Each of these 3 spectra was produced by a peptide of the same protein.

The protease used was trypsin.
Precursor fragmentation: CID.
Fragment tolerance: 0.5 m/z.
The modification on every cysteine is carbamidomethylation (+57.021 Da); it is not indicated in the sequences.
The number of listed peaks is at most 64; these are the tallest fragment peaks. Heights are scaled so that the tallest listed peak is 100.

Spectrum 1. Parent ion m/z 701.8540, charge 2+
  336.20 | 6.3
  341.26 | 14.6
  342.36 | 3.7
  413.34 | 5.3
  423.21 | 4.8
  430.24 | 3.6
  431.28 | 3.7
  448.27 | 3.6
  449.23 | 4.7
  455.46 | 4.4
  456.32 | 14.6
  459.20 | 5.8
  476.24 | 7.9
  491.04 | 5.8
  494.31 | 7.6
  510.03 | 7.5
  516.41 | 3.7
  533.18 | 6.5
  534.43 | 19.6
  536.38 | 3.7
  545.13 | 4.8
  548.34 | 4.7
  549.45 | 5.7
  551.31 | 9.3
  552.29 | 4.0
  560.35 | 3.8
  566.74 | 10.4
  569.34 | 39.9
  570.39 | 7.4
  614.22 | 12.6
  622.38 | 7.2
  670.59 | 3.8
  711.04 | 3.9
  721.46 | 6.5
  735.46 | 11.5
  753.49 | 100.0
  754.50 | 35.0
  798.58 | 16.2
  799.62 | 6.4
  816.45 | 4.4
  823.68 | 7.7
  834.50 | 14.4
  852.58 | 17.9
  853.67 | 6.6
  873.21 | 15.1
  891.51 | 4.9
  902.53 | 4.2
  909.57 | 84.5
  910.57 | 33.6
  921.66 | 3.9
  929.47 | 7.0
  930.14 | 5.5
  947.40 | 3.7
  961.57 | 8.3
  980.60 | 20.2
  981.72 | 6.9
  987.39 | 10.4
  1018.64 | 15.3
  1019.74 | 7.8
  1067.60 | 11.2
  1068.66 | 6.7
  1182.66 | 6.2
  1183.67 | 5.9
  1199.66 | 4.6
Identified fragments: 336.20: b(3); 341.26: y(3); 423.21: b(4); 455.46: y(9)^2; 456.32: y(4); 476.24: b(5)-H2O; 494.31: b(5); 533.18: b(6)-H2O; 534.43: y(11)^2; 551.31: b(6); 569.34: y(5); 570.39: y(5) iso1; 622.38: a(7); 721.46: b(8); 735.46: y(7)-H2O; 753.49: y(7); 754.50: y(7) iso1; 816.45: b(9)-H2O; 834.50: b(9); 852.58: y(8); 853.67: y(8) iso1; 891.51: y(9)-H2O; 909.57: y(9); 910.57: y(9) iso1; 929.47: b(10)-H2O; 980.60: y(10); 981.72: y(10) iso1; 1067.60: y(11); 1068.66: y(11) iso1; 1182.66: y(12); 1199.66: b(12)
Assignment: GYDSAGVAILDHGK
Match confidence: 99%

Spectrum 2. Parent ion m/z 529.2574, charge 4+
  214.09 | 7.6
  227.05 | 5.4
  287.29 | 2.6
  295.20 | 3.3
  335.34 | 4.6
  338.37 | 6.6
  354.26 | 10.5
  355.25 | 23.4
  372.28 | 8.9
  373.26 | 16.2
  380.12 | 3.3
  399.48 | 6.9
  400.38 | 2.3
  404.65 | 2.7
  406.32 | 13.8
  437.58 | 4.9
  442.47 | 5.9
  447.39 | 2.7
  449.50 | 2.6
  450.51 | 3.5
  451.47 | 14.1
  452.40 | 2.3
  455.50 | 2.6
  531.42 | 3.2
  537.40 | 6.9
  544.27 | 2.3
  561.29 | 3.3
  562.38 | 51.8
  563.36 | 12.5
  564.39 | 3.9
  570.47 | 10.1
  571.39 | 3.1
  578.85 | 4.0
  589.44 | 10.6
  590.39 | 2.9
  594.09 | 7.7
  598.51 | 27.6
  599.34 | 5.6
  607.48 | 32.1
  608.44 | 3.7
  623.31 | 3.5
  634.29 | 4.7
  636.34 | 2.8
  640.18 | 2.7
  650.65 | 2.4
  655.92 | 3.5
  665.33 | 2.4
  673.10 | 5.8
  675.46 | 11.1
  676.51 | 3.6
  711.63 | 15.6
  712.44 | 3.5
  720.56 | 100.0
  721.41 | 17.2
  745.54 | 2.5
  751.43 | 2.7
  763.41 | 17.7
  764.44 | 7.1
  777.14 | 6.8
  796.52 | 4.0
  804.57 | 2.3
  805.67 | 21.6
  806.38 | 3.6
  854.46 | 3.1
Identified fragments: 335.34: y(3); 406.32: y(4); 451.47: y(9)^2; 562.38: y(6); 563.36: y(6) iso1; 598.51: b(11)-H2O^2; 607.48: b(11)^2; 675.46: y(7); 676.51: y(7) iso1; 711.63: b(13)-H2O^2; 720.56: b(13)^2; 804.57: y(8); 805.67: b(15)^2
Assignment: EAHGHLYM(ox)NSGPEIGVASTK
Match confidence: 99%

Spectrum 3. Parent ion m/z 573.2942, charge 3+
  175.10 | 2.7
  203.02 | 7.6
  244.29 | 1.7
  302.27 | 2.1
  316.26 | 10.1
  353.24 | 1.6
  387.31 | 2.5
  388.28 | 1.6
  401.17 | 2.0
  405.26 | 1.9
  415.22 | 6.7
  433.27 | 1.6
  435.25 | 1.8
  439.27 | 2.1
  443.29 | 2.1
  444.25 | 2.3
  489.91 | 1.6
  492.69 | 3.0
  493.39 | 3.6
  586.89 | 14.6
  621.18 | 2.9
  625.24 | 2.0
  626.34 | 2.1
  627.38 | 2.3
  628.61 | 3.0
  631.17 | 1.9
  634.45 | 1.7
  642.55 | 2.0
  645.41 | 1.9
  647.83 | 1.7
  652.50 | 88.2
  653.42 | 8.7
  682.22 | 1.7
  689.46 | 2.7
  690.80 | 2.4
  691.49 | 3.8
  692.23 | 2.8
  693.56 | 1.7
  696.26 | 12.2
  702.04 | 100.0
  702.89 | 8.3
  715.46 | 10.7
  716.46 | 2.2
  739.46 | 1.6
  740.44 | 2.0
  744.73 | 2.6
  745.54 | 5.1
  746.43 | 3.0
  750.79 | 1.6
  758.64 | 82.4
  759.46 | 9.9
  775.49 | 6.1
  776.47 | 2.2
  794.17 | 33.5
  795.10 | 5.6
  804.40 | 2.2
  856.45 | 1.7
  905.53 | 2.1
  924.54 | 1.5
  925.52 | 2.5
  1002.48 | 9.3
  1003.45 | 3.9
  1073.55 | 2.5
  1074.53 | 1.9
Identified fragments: 175.10: a(2); 203.02: b(2); 316.26: b(3); 415.22: b(4); 439.27: y(3); 586.89: y(10)^2; 627.38: b(6)-H2O; 652.50: y(11)^2; 689.46: y(5); 702.04: y(12)^2; 758.64: y(13)^2; 794.17: y(14)^2; 804.40: y(6); 905.53: y(7); 1002.48: y(8); 1003.45: y(8) iso1; 1073.55: y(9); 1074.53: y(9) iso1
Assignment: MAIVMVAPTDHLYEK
Match confidence: 99%

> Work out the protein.
Glutamine--fructose-6-phosphate aminotransferase [isomerizing] (glmS, A0A1Z3N4T2, Bdellovibrio bacteriovorus).

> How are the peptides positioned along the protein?
GYDSAGVAILDHGK (28-41), EAHGHLYMNSGPEIGVASTK (403-422), MAIVMVAPTDHLYEK (534-548).

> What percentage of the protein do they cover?
covered=49; length=628 residues; coverage=8%